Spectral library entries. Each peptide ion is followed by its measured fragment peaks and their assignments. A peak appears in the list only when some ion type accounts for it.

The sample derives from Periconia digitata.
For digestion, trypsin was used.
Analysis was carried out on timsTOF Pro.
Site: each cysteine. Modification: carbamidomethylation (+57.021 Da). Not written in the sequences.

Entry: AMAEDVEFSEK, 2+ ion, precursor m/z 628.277
274.119 (int. 3) = b3
316.111 (int. 2) = AED internal
332.124 (int. 1) = MAE internal
403.168 (int. 4) = b4
510.250 (int. 12) = y4
518.201 (int. 4) = b5
617.256 (int. 5) = b6
621.286 (int. 6) = y5-18
639.292 (int. 11) = y5
738.364 (int. 19) = y6
746.294 (int. 2) = b7
853.389 (int. 39) = y7
893.367 (int. 1) = b8
964.420 (int. 4) = y8-18
982.431 (int. 42) = y8
1035.459 (int. 4) = y9-18
1036.462 (int. 4) = y9-17
1053.467 (int. 100) = y9
1184.514 (int. 24) = y10
Reliability: near certain, 99%

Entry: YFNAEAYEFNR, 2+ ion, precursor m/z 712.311
425.178 (int. 9) = b3
496.217 (int. 31) = b4
696.288 (int. 22) = b6
703.304 (int. 12) = parent-18(2+)
728.333 (int. 10) = y5
799.368 (int. 26) = y6
910.406 (int. 29) = y7-18
982.419 (int. 12) = y8-17
1113.493 (int. 100) = y9
1423.622 (int. 53) = parent
Reliability: near certain, 98%

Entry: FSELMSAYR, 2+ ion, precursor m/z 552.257
321.149 (int. 2) = y2-17
346.133 (int. 12) = b3-18
364.151 (int. 10) = b3
409.217 (int. 2) = y3
449.236 (int. 2) = a4
459.217 (int. 2) = b4-18
470.219 (int. 1) = y8-17(2+)
477.228 (int. 6) = b4
479.224 (int. 6) = y4-17
496.245 (int. 44) = y4
590.262 (int. 3) = b5-18
627.286 (int. 100) = y5
723.346 (int. 2) = y6-17
740.370 (int. 56) = y6
851.400 (int. 3) = y7-18
869.413 (int. 79) = y7
938.426 (int. 10) = y8-18
956.443 (int. 69) = y8
Reliability: near certain, 99%

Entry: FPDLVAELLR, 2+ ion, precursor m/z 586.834
229.115 (int. 3) = DL internal
271.179 (int. 3) = y2-17
326.168 (int. 6) = PDL internal
360.151 (int. 3) = b3
401.285 (int. 2) = y3
425.232 (int. 15) = PDLV internal
473.233 (int. 6) = b4
530.324 (int. 7) = y4
601.361 (int. 67) = y5
643.337 (int. 2) = b6
683.410 (int. 3) = y6-17
700.428 (int. 67) = y6
772.392 (int. 2) = b7
796.486 (int. 1) = y7-17
813.516 (int. 43) = y7
910.540 (int. 3) = y8-18
928.542 (int. 59) = y8
1025.589 (int. 96) = y9
1172.656 (int. 100) = parent
Reliability: near certain, 99%